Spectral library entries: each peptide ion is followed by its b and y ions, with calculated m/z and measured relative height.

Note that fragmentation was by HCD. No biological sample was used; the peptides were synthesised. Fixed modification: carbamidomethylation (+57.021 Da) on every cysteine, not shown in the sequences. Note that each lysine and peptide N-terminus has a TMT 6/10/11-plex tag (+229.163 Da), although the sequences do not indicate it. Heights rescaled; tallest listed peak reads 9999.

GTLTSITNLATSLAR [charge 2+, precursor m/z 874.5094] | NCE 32
175.119 9999 [y(1)]
287.192 5000 [b(1)]
388.239 7499 [b(2)]
501.323 9999 [b(3)]
602.371 7499 [b(4)]
618.357 2500 [y(6)]
689.403 7499 [b(5)]
802.487 5000 [b(6)]
845.484 2500 [y(8)]
903.535 2500 [b(7)]
946.532 7499 [y(9)]
1017.578 5000 [b(8)]
1059.616 2500 [y(10)]
1130.662 2500 [b(9)]
1146.648 7499 [y(11)]
1201.699 2500 [b(10)]
1247.695 7499 [y(12)]
1360.779 2500 [y(13)]
1573.900 2500 [b(14)]

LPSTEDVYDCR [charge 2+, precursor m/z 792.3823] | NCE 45
175.119 1899 [y(1)]
335.150 9999 [y(2)]
343.254 2500 [b(1)]
440.307 100 [b(2)]
450.177 200 [y(3)]
527.339 200 [b(3)]
613.240 200 [y(4)]
628.387 200 [b(4)]
712.308 1000 [y(5)]
827.335 200 [y(6)]
872.456 700 [b(6)]
1241.510 100 [y(10)]

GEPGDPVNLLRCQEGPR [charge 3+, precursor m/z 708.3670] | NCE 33
175.119 800 [y(1)]
272.172 300 [y(2)]
287.192 600 [b(1)]
329.193 2199 [y(3)]
416.234 2700 [b(2)]
458.236 200 [y(4)]
508.259 100 [y(8) 2+]
513.287 100 [b(3)]
564.801 200 [y(9) 2+]
570.308 500 [b(4)]
586.294 200 [y(5)]
685.335 7997 [b(5)]
689.388 100 [b(11) 2+]
719.883 9999 [y(12) 2+]
746.325 900 [y(6)]
769.403 100 [b(12) 2+]
782.388 100 [b(6)]
833.433 100 [b(13) 2+]
854.433 900 [y(15) 2+]
881.457 300 [b(7)]
897.954 400 [b(14) 2+]
926.465 200 [b(15) 2+]
974.991 200 [b(16) 2+]
995.500 400 [b(8)]

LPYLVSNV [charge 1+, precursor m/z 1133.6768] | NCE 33
232.129 200 [y(2)]
319.161 300 [y(3)]
343.254 9999 [b(1)]
418.230 300 [y(4)]
440.307 1000 [b(2)]
531.314 200 [y(5)]
603.370 4099 [b(3)]
716.454 6899 [b(4)]
791.430 1899 [y(7)]
815.523 4299 [b(5)]
902.555 1300 [b(6)]
1016.598 800 [b(7)]

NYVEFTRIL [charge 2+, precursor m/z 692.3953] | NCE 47
132.102 300 [y(1)]
245.186 600 [y(2)]
344.213 8197 [b(1)]
401.287 1000 [y(3)]
502.335 500 [y(4)]
507.276 9999 [b(2)]
570.306 300 [b(7) 2+]
606.345 5497 [b(3)]
649.403 1400 [y(5)]
735.387 7402 [b(4)]
778.446 600 [y(6)]
877.514 400 [y(7)]
882.456 1100 [b(5)]
983.504 600 [b(6)]
1040.578 400 [y(8)]

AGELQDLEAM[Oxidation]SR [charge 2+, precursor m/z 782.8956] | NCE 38
175.119 9398 [y(1)]
262.151 6201 [y(2)]
301.207 7402 [b(1)]
358.229 3100 [b(2)]
409.186 200 [y(3)]
480.223 1200 [y(4)]
487.271 9901 [b(3)]
600.355 3798 [b(4)]
609.266 100 [y(5)]
722.350 1100 [y(6)]
728.414 2600 [b(5)]
837.377 100 [y(7)]
843.441 9999 [b(6)]
956.525 1899 [b(7)]
965.436 100 [y(8)]
1078.520 100 [y(9)]
1085.568 2700 [b(8)]
1156.605 1100 [b(9)]

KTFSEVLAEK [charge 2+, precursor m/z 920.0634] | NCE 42
376.276 9999 [y(1)]
505.318 3798 [y(2)]
526.313 3701 [b(5) 2+]
575.847 2199 [b(6) 2+]
576.355 5400 [y(3)]
587.428 9101 [b(1)]
632.389 700 [b(7) 2+]
667.908 500 [b(8) 2+]
688.476 2300 [b(2)]
689.440 3100 [y(4)]
788.508 1300 [y(5)]
835.544 1899 [b(3)]
922.576 1999 [b(4)]
1004.583 1100 [y(7)]
1051.619 7499 [b(5)]
1150.687 3601 [b(6)]
1252.699 600 [y(9)]
1263.771 2099 [b(7)]
1334.808 1400 [b(8)]
1463.851 700 [b(9)]

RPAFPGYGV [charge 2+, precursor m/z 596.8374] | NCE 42
118.086 3601 [y(1)]
175.108 5698 [y(2)]
338.171 1600 [y(3)]
351.218 4399 [b(4) 2+]
386.271 6498 [b(1)]
399.745 5000 [b(5) 2+]
428.256 9999 [b(6) 2+]
483.324 500 [b(2)]
492.245 4799 [y(5)]
509.787 2099 [b(7) 2+]
554.361 1999 [b(3)]
639.314 600 [y(6)]
701.430 3601 [b(4)]
798.482 600 [b(5)]
807.404 500 [y(8)]
855.504 5297 [b(6)]
1075.589 400 [b(8)]

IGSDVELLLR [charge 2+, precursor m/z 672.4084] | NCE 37
175.119 9398 [y(1)]
288.203 800 [y(2)]
343.254 4599 [b(1)]
400.276 800 [b(2)]
401.287 700 [y(3)]
487.308 700 [b(3)]
514.371 3401 [y(4)]
602.335 6801 [b(4)]
643.414 700 [y(5)]
701.403 2400 [b(5)]
742.482 6699 [y(6)]
830.446 9999 [b(6)]
857.509 600 [y(7)]
943.530 7299 [b(7)]
944.541 3000 [y(8)]
1001.563 6699 [y(9)]
1056.614 4499 [b(8)]
1169.698 2199 [b(9)]

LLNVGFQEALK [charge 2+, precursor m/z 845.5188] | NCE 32
343.254 7699 [b(1)]
376.276 7299 [y(1)]
456.338 6498 [b(2)]
489.360 2900 [y(2)]
560.397 4699 [y(3)]
570.381 7402 [b(3)]
669.450 6801 [b(4)]
674.395 100 [y(10) 2+]
689.440 2199 [y(4)]
726.471 2500 [b(5)]
817.498 2600 [y(5)]
873.540 2400 [b(6)]
964.567 1999 [y(6)]
1001.598 1800 [b(7)]
1021.588 9999 [y(7)]
1120.656 3100 [y(8)]
1130.641 3000 [b(8)]
1201.678 2500 [b(9)]
1234.699 4799 [y(9)]
1314.762 2600 [b(10)]
1347.783 4199 [y(10)]

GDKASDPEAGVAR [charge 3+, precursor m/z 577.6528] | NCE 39
175.119 1500 [y(1)]
350.193 100 [y(7) 2+]
380.242 200 [b(3) 2+]
402.219 800 [b(2)]
415.760 200 [b(4) 2+]
459.276 400 [b(5) 2+]
473.283 1200 [y(5)]
516.790 9999 [b(6) 2+]
565.316 100 [b(7) 2+]
602.326 200 [y(6)]
629.838 1000 [b(8) 2+]
665.356 1100 [b(9) 2+]
693.867 1400 [b(10) 2+]
699.378 6201 [y(7)]
722.883 100 [y(12) 2+]
743.401 300 [b(11) 2+]
778.920 300 [b(12) 2+]
1032.573 100 [b(6)]

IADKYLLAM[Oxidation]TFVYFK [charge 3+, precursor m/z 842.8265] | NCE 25
376.276 2500 [y(1)]
523.344 2500 [y(2)]
529.318 2500 [b(3)]
581.865 2500 [b(6) 2+]
638.407 5000 [b(7) 2+]
673.926 5000 [b(8) 2+]
686.407 6249 [y(3)]
747.444 3750 [b(9) 2+]
785.476 3750 [y(4)]
797.968 5000 [b(10) 2+]
871.502 6249 [b(11) 2+]
921.036 9999 [b(12) 2+]
932.544 2500 [y(5)]
999.581 2500 [y(12) 2+]
1002.568 3750 [b(13) 2+]
1033.592 1250 [y(6)]
1076.102 1250 [b(14) 2+]
1180.627 1250 [y(7)]
1251.665 1250 [y(8)]